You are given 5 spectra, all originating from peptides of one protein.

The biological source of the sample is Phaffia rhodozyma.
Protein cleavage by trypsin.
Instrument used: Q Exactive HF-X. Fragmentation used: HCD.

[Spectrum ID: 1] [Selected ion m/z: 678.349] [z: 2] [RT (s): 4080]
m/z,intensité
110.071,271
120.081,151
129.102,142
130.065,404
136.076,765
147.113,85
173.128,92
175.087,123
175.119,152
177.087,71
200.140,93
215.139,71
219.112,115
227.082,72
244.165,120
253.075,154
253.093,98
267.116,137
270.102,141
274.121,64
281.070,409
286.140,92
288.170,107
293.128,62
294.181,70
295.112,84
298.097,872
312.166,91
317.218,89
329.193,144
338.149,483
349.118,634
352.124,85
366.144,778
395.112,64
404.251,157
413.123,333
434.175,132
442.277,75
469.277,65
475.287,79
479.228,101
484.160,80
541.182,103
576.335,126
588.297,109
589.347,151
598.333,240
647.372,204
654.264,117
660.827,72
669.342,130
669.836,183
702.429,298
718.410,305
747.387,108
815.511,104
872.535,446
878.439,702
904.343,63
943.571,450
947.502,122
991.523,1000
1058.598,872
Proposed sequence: C(cam)HDAGIIFIGPR
ID confidence: 99%
Fragment annotation: 175.119 (y1) | 329.193 (y3) | 442.277 (y4) | 589.347 (y5) | 702.429 (y6) | 815.511 (y7) | 872.535 (y8) | 943.571 (y9) | 1058.598 (y10) | 598.333 (y11^2) | 298.097 (b2) | 413.123 (b3) | 484.160 (b4) | 541.182 (b5) | 654.264 (b6) | 312.166 (y3-NH3) | 395.112 (b3-H2O) | 270.102 (a2) | 669.342 (precursor-H2O^2) | 669.836 (precursor-NH3^2) | 110.071 (Imm-H) | 120.081 (Imm-F)

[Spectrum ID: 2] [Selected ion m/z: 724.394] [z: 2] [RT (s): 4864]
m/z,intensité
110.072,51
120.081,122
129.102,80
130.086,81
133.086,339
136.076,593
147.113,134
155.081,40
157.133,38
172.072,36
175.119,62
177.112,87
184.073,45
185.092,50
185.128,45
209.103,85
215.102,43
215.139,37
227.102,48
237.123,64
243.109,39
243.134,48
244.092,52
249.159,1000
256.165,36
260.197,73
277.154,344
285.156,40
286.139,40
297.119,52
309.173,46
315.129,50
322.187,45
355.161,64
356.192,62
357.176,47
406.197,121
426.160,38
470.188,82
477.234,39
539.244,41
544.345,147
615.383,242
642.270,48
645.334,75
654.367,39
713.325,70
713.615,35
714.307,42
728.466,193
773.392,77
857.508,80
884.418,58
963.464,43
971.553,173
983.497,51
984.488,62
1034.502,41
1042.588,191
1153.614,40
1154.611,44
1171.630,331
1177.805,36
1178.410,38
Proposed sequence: YIEANELAGNIIK
ID confidence: 99%
Fragment annotation: 147.113 (y1) | 260.197 (y2) | 544.345 (y5) | 615.383 (y6) | 728.466 (y7) | 857.508 (y8) | 971.553 (y9) | 1042.588 (y10) | 1171.630 (y11) | 277.154 (b2) | 406.197 (b3) | 477.234 (b4) | 129.102 (y1-H2O) | 130.086 (y1-NH3) | 1153.614 (y11-H2O) | 1154.611 (y11-NH3) | 249.159 (a2) | 157.133 (int. LA-CO) | 172.072 (int. GN) | 185.128 (int. LA) | 215.139 (int. IE-CO) | 243.109 (int. AGN) | 243.134 (int. IE) | 244.092 (int. NE) | 285.156 (int. GNI) | 297.119 (int. EAN-H2O) | 315.129 (int. EAN) | 356.192 (int. LAGN) | 357.176 (int. NEL) | 136.076 (Imm-Y)

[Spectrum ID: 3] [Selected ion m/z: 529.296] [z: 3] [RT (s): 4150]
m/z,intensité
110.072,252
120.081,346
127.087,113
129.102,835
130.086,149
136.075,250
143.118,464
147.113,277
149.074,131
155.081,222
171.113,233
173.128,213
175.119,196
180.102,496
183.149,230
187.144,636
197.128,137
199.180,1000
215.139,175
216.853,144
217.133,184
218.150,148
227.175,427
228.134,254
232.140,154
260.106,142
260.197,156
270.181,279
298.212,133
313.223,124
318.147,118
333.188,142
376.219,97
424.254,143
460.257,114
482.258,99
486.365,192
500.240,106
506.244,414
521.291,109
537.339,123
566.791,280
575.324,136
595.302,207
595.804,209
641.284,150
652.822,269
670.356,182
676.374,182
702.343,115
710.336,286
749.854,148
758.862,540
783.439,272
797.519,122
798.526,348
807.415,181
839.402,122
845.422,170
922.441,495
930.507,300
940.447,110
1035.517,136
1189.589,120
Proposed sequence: LLAVGPIDMTK(gg)GTR
ID confidence: 99%
Fragment annotation: 175.119 (y1) | 333.188 (y3) | 575.324 (y4) | 676.374 (y5) | 807.415 (y6) | 922.441 (y7) | 1035.517 (y8) | 566.791 (y9^2) | 1189.589 (y10) | 595.302 (y10^2) | 227.175 (b2) | 298.212 (b3) | 199.180 (a2) | 228.134 (int. AVG) | 595.804 (y10^2 iso1)
Probably co-isolated: LM(ox)GLGLPDGGHLTHGYYTAK (4+, m/z 530.02): 147.113 (y1) | 218.150 (y2) | 318.147 (b3) | 482.258 (y4) | 702.343 (y6) | 839.402 (y7) | 940.447 (y8)

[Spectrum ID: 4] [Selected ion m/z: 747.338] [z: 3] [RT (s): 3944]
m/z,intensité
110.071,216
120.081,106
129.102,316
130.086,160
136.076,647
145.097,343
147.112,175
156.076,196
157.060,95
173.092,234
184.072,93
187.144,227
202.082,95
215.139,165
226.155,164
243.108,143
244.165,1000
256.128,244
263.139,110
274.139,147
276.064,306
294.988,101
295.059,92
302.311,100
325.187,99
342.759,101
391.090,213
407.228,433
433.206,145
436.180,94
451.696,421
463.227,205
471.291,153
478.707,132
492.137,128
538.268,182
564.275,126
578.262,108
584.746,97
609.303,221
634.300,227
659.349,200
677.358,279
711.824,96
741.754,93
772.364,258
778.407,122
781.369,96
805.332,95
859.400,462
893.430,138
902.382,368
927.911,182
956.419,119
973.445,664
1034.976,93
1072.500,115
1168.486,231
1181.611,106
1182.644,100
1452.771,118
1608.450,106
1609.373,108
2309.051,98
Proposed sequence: YGK(gg)TITDC(cam)DVNSYAMYPK
ID confidence: 99%
Fragment annotation: 147.112 (y1) | 244.165 (y2) | 407.228 (y3) | 538.268 (y4) | 609.303 (y5) | 772.364 (y6) | 859.400 (y7) | 973.445 (y8) | 1072.500 (y9) | 463.227 (b3) | 564.275 (b4) | 677.358 (b5) | 778.407 (b6) | 893.430 (b7) | 1168.486 (b9) | 584.746 (b9^2) | 129.102 (y1-H2O) | 130.086 (y1-NH3) | 226.155 (y2-H2O) | 956.419 (y8-NH3) | 478.707 (y8-NH3^2) | 659.349 (b5-H2O) | 184.072 (int. NS-H2O) | 187.144 (int. TI-CO) | 202.082 (int. NS) | 215.139 (int. TI) | 276.064 (int. DC(cam)) | 391.090 (int. DC(cam)D) | 436.180 (int. NSYA) | 492.137 (int. TDC(cam)D) | 136.076 (Imm-Y)

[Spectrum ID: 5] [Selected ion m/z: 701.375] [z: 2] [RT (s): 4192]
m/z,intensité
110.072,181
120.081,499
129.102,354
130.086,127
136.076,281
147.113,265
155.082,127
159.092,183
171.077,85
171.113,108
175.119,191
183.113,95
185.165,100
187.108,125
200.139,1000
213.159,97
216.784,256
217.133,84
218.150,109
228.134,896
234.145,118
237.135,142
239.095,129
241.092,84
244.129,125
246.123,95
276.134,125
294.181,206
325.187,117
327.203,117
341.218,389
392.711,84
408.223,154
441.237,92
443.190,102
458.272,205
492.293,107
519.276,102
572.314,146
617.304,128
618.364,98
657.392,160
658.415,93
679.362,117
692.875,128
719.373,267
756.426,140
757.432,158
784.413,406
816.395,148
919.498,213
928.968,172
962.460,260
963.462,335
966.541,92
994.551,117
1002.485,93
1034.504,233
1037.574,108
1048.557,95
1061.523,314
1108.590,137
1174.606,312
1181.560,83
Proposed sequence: NIIVNEGPEAFAK
ID confidence: 99%
Fragment annotation: 147.113 (y1) | 218.150 (y2) | 719.373 (y7) | 962.460 (y9) | 1061.523 (y10) | 1174.606 (y11) | 228.134 (b2) | 341.218 (b3) | 129.102 (y1-H2O) | 130.086 (y1-NH3) | 200.139 (a2) | 327.203 (int. IVN) | 120.081 (Imm-F)
Probably co-isolated: HVGVVGEC(cam)NVQYALNPVSR (3+, m/z 700.02): 175.119 (y1) | 237.135 (b2) | 458.272 (y4) | 492.293 (b5) | 572.314 (y5) | 919.498 (y8)

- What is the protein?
  Pyruvate carboxylase (A0A0F7SPN6).

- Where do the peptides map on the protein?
  CHDAGIIFIGPR (141-152), NIIVNEGPEAFAK (564-576), YIEANELAGNIIK (913-925), YGKTITDCDVNSYAMYPK (1017-1034), LLAVGPIDMTKGTR (1081-1094).

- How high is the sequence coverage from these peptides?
  The coverage comes to 70 of 1198 residues, or 6%.